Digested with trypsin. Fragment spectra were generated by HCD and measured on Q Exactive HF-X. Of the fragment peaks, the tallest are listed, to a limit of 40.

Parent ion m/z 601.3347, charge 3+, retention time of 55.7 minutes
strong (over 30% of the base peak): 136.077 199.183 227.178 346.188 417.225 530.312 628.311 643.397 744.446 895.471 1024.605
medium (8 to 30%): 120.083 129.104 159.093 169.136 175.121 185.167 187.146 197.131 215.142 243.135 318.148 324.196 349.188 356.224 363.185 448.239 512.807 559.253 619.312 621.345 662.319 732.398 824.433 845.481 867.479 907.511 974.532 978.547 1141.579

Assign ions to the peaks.
175.121 y1 +R | 346.188 y3 +GN | 417.225 y4 +A | 530.312 y5 +L | 643.397 y6 +L | 744.446 y7 +T | 907.511 y8 +Y | 978.547 y9 +A | 628.311 b5 | 363.185 b6²⁺ +P | 824.433 b7 +V | 895.471 b8 +A | 448.239 b8²⁺ | 1141.579 b10-H2O | 867.479 a8 | 169.136 PV-CO internal | 187.146 TL-CO internal | 197.131 PV internal | 199.183 LL-CO internal | 215.142 TL internal | 227.178 LL internal | 136.077 Y immonium | 159.093 W immonium

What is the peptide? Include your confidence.
GMRPWPVAYTLLAGNR - probable, 90%